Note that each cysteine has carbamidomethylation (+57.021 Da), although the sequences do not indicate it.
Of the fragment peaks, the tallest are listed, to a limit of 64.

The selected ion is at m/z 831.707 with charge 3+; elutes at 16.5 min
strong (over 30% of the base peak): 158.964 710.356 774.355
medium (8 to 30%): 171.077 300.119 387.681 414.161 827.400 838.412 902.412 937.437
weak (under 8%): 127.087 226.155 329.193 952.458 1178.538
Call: GDAGPAGPKGEPGSP(ox)GENGAP(ox)GQM(ox)GPR [0.30]
Neutral mass: 2492.099 Da
Explained peaks: 329.193 [y3] | 774.355 [y7] | 387.681 [y7 2+] | 902.412 [y9] | 937.437 [b11] | 1178.538 [b14] | 710.356 [y7-CH4SO] | 838.412 [y9-CH4SO] | 952.458 [y10-CH4SO] | 300.119 [internal P(ox)GE] | 414.161 [internal P(ox)GEN]

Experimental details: Species sampled: Homo sapiens. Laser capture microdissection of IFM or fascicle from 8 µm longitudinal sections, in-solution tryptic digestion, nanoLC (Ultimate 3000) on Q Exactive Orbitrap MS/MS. Protease: trypsin. The spectra were recorded on Q Exactive.